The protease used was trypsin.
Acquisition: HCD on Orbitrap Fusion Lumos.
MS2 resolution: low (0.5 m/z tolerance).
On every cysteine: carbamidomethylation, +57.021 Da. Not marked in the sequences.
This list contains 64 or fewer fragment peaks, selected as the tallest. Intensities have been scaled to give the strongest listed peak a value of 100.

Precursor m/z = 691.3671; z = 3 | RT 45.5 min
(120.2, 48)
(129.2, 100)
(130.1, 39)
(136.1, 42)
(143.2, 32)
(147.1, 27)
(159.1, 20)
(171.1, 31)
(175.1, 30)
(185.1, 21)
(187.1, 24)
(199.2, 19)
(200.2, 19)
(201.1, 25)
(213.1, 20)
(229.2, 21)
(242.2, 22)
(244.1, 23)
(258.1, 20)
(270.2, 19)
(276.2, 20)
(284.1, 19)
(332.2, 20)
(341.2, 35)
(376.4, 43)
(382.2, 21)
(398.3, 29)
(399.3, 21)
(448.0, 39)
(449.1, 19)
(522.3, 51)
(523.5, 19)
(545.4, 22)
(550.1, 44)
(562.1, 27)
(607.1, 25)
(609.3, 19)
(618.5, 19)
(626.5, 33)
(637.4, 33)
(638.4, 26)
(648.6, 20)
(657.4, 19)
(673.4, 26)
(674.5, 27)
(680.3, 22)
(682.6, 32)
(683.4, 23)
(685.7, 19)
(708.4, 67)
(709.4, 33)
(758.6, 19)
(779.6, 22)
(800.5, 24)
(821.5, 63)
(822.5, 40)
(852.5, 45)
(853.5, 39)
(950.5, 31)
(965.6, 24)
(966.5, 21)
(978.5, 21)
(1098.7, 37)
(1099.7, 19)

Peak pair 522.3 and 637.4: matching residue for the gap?
The interval measures 115.1 and matches aspartate (D), residue mass 115.0.

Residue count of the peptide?
Length: 18 residues.

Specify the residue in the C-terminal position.
R = arginine.

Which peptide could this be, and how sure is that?
IRKPNAVDNNELADFLSR (prob. 0.99)

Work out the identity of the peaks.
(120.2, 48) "immonium F"
(129.2, 100) "?"
(130.1, 39) "?"
(136.1, 42) "b2++"
(143.2, 32) "?"
(147.1, 27) "?"
(159.1, 20) "?"
(171.1, 31) "?"
(175.1, 30) "y1"
(185.1, 21) "?"
(187.1, 24) "?"
(199.2, 19) "?"
(200.2, 19) "?"
(201.1, 25) "?"
(213.1, 20) "?"
(229.2, 21) "?"
(242.2, 22) "a2"
(244.1, 23) "y2-H2O"
(258.1, 20) "?"
(270.2, 19) "b2"
(276.2, 20) "?"
(284.1, 19) "?"
(332.2, 20) "?"
(341.2, 35) "?"
(376.4, 43) "?"
(382.2, 21) "?"
(398.3, 29) "b3"
(399.3, 21) "?"
(448.0, 39) "b8++"
(449.1, 19) "?"
(522.3, 51) "y4"
(523.5, 19) "y4 isotope"
(545.4, 22) "?"
(550.1, 44) "?"
(562.1, 27) "b10++"
(607.1, 25) "?"
(609.3, 19) "b5"
(618.5, 19) "?"
(626.5, 33) "b11++"
(637.4, 33) "y5"
(638.4, 26) "?"
(648.6, 20) "?"
(657.4, 19) "?"
(673.4, 26) "?"
(674.5, 27) "?"
(680.3, 22) "b6"
(682.6, 32) "?"
(683.4, 23) "?"
(685.7, 19) "p-H2O+++"
(708.4, 67) "y6"
(709.4, 33) "y6 isotope"
(758.6, 19) "?"
(779.6, 22) "b7"
(800.5, 24) "?"
(821.5, 63) "y7"
(822.5, 40) "y7 isotope"
(852.5, 45) "?"
(853.5, 39) "?"
(950.5, 31) "y8"
(965.6, 24) "?"
(966.5, 21) "?"
(978.5, 21) "?"
(1098.7, 37) "?"
(1099.7, 19) "?"